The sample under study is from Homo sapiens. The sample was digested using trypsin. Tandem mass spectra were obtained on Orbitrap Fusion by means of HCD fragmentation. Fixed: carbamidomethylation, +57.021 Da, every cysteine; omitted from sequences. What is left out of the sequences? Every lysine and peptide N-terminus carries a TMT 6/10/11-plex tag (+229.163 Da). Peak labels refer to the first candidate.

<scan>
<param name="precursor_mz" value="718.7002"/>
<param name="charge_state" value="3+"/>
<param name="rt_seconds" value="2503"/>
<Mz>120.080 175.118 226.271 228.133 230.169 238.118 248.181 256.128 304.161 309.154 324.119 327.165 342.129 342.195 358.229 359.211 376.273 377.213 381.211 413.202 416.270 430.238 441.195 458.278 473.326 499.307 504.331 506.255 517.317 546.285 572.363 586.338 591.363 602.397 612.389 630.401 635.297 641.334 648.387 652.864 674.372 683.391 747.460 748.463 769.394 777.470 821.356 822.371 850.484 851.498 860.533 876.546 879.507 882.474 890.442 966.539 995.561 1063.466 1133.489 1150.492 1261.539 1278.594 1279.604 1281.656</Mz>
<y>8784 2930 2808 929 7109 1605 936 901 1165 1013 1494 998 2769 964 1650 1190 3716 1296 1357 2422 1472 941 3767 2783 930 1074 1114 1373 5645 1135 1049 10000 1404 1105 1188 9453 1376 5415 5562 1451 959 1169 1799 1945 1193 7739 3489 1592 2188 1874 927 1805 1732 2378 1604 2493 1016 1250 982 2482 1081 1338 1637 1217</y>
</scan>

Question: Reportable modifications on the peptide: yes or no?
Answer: No modifications to list.

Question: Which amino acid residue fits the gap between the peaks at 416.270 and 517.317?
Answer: Here the gap is 101.047, a match for threonine (T) with its residue mass of 101.048.

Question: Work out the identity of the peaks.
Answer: 175.118 -> y1, 377.213 -> y3, 506.255 -> y4, 635.297 -> y5, 821.356 -> y7, 1063.466 -> y9, 1150.492 -> y10, 416.270 -> b2, 517.317 -> b3, 630.401 -> b4, 777.470 -> b5, 499.307 -> b3-H2O, 612.389 -> b4-H2O, 120.080 -> F immonium, 230.169 -> tag ion

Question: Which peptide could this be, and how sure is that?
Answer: SVTIFVQSNQGEEETTR - 99%

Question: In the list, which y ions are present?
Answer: y1, y3, y4, y5, y7, y9 and y10.

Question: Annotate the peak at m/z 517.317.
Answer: m/z 517.317 is identified as b3, representing the first 3 residues (SVT), charge 1+.

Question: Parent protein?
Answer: Thioredoxin-like protein 1 (TXNL1, O43396), residues 243 to 259.

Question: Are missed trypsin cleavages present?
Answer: No, none.